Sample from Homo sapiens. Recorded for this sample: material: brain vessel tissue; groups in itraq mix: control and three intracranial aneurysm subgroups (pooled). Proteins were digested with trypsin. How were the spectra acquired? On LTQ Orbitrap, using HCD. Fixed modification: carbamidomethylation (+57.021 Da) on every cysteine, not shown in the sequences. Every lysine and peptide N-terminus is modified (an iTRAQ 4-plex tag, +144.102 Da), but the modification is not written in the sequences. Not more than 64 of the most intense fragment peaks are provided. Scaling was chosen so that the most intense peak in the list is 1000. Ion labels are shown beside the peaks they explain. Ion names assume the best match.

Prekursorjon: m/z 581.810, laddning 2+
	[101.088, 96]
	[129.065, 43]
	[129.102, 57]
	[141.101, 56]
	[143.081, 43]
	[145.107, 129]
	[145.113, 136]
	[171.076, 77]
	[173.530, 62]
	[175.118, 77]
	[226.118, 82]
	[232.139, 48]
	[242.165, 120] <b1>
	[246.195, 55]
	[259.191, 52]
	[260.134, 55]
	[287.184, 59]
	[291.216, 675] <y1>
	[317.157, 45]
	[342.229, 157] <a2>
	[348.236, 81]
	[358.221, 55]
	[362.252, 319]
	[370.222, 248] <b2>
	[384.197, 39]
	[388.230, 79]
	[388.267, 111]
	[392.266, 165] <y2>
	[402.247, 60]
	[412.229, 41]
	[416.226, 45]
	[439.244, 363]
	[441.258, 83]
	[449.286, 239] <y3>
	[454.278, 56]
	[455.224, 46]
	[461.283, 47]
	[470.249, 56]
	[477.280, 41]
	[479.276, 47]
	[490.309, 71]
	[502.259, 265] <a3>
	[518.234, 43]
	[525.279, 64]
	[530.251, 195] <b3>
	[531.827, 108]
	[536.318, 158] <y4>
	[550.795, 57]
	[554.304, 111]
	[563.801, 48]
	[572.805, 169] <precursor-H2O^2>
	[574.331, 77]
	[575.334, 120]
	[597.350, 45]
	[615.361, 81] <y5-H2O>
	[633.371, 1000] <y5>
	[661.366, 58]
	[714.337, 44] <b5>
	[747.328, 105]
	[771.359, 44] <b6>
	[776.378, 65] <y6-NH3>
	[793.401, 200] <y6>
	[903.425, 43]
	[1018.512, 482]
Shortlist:
- PQCPSGTK: 99%
Molecular formula: C43[13C]6H83N13[15N]2O15S
Matched intensity: 48%
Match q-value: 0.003
From protein: Collagen alpha-1(IV) chain (COL4A1, P02462)
Termini: one end was not made by the enzyme